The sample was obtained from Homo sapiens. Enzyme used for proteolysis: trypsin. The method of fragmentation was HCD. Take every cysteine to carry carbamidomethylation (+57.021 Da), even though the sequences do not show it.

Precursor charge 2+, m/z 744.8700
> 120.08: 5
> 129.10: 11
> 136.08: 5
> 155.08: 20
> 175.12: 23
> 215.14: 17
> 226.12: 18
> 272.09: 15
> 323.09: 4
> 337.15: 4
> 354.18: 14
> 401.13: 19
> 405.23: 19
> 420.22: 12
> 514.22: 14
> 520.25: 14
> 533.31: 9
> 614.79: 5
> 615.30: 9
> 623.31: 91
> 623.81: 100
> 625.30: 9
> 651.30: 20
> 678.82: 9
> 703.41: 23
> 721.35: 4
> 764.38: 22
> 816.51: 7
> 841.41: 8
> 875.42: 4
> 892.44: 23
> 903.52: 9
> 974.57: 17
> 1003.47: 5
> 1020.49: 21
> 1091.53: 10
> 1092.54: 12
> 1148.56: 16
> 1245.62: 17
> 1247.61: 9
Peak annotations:
| m/z | ion |
|---|---|
| 175.12 | y1 |
| 405.23 | y3 |
| 520.25 | y4 |
| 651.30 | y5 |
| 764.38 | y6 |
| 892.44 | y7 |
| 1020.49 | y8 |
| 1091.53 | y9 |
| 1148.56 | y10 |
| 1245.62 | y11 |
| 623.31 | y11++ |
| 875.42 | y7-NH3 |
| 1003.47 | y8-NH3 |
| 614.79 | y11-NH3++ |
| 226.12 | b2-H2O |
| 129.10 | a1 |
| 155.08 | internal PG |
| 354.18 | internal PGAQ |
| 623.81 | y11++ 13C |
| 1092.54 | y9 13C |
First choice: [+43.0058]-LSPGAQQLMDMVR [99%]
Error: +2.0 ppm | Share of listed intensity explained: 69% | Bond coverage: 10 of 12 | From protein: ATPase PAAT (PAAT, Q9H8K7) | Residues: 200-212 | Protein's organism: Homo sapiens | Neutral mass: 1487.725 Da | Residues the ladder does not order: L1-S2, M11-V12